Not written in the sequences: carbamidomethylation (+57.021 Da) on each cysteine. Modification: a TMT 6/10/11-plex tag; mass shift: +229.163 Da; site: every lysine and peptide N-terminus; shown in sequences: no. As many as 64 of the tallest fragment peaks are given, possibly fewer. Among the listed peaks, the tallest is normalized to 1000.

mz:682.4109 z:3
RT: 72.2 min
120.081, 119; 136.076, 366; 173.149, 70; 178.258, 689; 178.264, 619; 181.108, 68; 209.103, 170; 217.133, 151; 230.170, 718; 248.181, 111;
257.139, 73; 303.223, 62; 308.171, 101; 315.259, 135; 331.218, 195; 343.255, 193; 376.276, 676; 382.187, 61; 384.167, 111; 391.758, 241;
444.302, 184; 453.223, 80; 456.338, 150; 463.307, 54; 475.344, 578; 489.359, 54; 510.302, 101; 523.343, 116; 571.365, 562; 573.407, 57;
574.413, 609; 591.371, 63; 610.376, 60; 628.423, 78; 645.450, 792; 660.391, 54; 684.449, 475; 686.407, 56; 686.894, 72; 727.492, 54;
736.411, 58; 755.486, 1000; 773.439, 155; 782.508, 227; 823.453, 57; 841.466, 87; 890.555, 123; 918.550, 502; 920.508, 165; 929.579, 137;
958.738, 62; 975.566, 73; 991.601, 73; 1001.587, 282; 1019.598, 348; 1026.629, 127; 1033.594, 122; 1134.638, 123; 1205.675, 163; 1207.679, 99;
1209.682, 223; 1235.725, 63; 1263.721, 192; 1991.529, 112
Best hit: LIDLAYTPFHAVVK
Reliability: 99%
Elemental formula: C93[13C]8H159N19[15N]2O23 | Theoretical neutral mass: 2044.2127 Da | Precursor mass error: -0.9 ppm | Share of listed intensity explained: 68% | Species: Cricetulus griseus | Order not fixed by the main ion series: none
Peak identities: imm(F) at 120.081; imm(Y) at 136.076; int HA-28 at 181.108; int HA at 209.103; cleaved tag at 230.170; int HAV at 308.171; a1 at 315.259; b1 at 343.255; y1 at 376.276; int PFH at 382.187; y5^2 at 391.758; int PFHA at 453.223; b2 at 456.338; y2 at 475.344; b3 at 571.365; y3 at 574.413; y4-17 at 628.423; y4 at 645.450; b4 at 684.449; a5 at 727.492; b11^2 at 736.411; b5 at 755.486; y5 at 782.508; a6 at 890.555; b6 at 918.550; y6 at 929.579; a7 at 991.601; b7-18 at 1001.587; b7 at 1019.598; y7 at 1026.629; a9 at 1235.725; b9 at 1263.721

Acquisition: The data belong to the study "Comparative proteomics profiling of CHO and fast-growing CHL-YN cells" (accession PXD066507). Derived from Cricetulus griseus. Sample details: tmt channels: CHO-K1-IgG cells, CHL-YN-IgG cells, lung tissue (triplicates); fraction: 23. Digestion enzyme: trypsin. Run on Orbitrap Fusion Lumos, fragmented with HCD.